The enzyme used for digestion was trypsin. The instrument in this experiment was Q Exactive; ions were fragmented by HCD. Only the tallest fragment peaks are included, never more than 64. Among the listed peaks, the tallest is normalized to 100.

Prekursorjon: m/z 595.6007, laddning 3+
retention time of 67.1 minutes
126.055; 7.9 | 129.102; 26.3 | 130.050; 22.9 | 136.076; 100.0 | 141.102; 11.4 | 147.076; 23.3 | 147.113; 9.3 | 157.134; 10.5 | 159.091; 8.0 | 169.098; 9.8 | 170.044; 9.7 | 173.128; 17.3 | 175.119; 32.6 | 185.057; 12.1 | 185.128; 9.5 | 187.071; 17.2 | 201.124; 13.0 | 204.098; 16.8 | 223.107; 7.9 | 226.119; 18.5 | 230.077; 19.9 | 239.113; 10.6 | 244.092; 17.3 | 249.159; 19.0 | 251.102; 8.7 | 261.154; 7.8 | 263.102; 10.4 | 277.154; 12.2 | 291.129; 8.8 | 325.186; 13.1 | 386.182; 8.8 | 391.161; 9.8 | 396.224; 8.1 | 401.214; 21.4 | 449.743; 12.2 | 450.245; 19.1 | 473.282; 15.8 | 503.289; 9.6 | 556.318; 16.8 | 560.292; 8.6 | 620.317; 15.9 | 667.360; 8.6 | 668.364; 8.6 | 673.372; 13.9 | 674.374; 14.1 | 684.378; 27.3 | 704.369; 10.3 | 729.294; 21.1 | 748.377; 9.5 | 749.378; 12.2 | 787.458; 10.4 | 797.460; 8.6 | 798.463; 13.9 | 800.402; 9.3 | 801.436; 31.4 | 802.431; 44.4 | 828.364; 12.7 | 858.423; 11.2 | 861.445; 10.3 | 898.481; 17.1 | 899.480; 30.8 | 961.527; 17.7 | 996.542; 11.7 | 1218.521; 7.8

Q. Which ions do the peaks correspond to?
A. 130.050 is y1-NH3, 136.076 is imm(Y), 147.076 is y1, 187.071 is y2-NH3, 204.098 is y2, 230.077 is int. DGG, 239.113 is b2, 291.129 is y3, 386.182 is b3, 391.161 is int. FDQ, 729.294 is b7, 828.364 is b8, 1218.521 is b11

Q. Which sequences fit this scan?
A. THFNDGGVFDQIYSGQ (99%)

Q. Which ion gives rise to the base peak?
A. m/z 136.076 is imm(Y): the immonium ion of tyrosine.

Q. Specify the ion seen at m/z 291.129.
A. m/z 291.129 is labelled y3, which refers to the last 3 residues (SGQ), charge 1+.

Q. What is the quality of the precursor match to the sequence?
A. m/z (calc) = 595.6007; error = +0.1 ppm.